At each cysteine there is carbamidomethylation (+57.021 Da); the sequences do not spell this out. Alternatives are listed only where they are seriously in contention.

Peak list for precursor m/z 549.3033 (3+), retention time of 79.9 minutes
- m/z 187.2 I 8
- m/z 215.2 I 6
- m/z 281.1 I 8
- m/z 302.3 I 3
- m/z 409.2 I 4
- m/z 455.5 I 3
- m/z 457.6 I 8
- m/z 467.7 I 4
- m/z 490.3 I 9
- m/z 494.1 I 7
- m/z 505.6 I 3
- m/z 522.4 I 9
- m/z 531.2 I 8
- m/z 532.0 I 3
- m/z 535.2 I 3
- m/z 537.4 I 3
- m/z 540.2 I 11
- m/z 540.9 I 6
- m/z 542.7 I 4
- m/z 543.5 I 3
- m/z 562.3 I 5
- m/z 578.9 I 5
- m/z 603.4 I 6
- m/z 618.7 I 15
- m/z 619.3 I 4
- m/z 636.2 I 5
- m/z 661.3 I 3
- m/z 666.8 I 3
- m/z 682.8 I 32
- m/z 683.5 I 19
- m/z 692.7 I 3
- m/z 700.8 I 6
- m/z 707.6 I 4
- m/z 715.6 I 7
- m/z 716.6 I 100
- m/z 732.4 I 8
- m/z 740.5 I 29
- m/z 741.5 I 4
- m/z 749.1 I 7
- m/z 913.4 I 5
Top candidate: TIGSKLQDAEIARLM
Conf.: 0.90
Formula: C70H124N20O23S; Monoisotopic mass: 1644.8869 Da; Mass error: +0.7 ppm; Backbone bonds with an ion: 6 of 14; Precursor neutral mass: 1644.888 Da; Stretches of unproven order: T1-I2, G3-A9, A12-R13
Peaks accounted for: 187.2 = a2, 215.2 = b2, 302.3 = y5^2+, 490.3 = y4, 522.4 = b10^2+, 578.9 = b11^2+, 603.4 = y5, 683.5 = b13-H2O^2+, 692.7 = b13^2+, 716.6 = y13^2+, 732.4 = y6, 749.1 = b14^2+

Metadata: Sample from Homo sapiens. Conditions of this sample: method: Orbitrap Fusion Lumos, chymotrypsin digest, CID. Peptides were generated by digestion with chymotrypsin. Precursor fragmentation: CID. Fragments were measured at unit resolution, so match them within 0.5 m/z.